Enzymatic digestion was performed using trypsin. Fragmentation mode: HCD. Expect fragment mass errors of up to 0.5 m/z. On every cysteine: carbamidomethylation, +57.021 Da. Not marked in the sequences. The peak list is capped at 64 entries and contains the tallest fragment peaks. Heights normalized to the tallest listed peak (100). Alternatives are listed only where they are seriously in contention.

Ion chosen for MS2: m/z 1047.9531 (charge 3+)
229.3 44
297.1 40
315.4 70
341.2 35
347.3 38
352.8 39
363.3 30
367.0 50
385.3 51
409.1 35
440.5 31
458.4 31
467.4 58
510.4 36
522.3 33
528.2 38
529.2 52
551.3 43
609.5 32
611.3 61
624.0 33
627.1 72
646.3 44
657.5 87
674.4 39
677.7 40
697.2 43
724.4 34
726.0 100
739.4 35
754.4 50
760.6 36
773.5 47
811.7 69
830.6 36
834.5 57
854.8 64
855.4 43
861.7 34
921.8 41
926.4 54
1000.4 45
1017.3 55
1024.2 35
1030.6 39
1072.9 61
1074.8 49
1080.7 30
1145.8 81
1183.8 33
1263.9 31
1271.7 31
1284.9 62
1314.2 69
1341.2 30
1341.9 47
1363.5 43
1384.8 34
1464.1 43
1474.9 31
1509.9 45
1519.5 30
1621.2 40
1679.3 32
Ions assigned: 363.3 is y6^2, 726.0 is b15^2, 1017.3 is y19^2, 1314.2 is b27^2
Candidate: VVAPPPSPPVAPVIEAPPLPPLPLALPDKPR (prob. 60%)
Observed mass: 3140.837 Da